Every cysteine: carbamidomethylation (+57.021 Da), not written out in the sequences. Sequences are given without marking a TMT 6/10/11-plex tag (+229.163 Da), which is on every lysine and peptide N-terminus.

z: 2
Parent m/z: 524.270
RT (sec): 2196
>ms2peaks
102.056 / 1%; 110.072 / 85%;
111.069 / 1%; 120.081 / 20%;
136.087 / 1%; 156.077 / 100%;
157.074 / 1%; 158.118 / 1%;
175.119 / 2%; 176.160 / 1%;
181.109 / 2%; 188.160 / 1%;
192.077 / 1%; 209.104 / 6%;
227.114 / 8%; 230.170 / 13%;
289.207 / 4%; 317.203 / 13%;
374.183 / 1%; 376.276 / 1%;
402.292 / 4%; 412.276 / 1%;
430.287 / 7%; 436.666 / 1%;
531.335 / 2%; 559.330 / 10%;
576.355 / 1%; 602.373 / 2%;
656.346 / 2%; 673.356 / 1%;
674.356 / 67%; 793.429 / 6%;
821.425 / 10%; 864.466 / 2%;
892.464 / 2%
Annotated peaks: 156.08: y1, 227.11: y2, 374.18: y3, 317.20: b1, 430.29: b2, 559.33: b3, 674.36: b4, 821.43: b5, 892.46: b6, 209.10: y2-H2O, 412.28: b2-H2O, 656.35: b4-H2O, 289.21: a1, 402.29: a2, 531.34: a3, 793.43: a5, 864.47: a6, 102.06: imm E, 110.07: imm H, 120.08: imm F, 230.17: intact tag
Call: SIEDFAH, probability 50% / SLEDFAH, probability 50%
Precursor neutral mass: 1046.525 Da

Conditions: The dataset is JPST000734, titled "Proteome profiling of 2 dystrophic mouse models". The sample originates from Mus musculus. Muscle cryosections lysed in SDS, filter-aided digestion with trypsin, TMT10plex labelling, IPG-IEF pH 3.7-4.9 peptide fractionation; nanoLC C18 with DMSO/formic acid gradient, Q Exactive data-dependent top-5 HCD. Sample conditions: strain: C57BL/6 background; material: tibialis anterior muscle; health: mixed: healthy and Duchenne muscular dystrophy models; time: 80 weeks of age; multiplexed genotypes: wild type, mdx, mdx52 (3 mice each); fraction: IEF fraction 31. The protease here was trypsin. Fragment spectra were generated by HCD and measured on Q Exactive.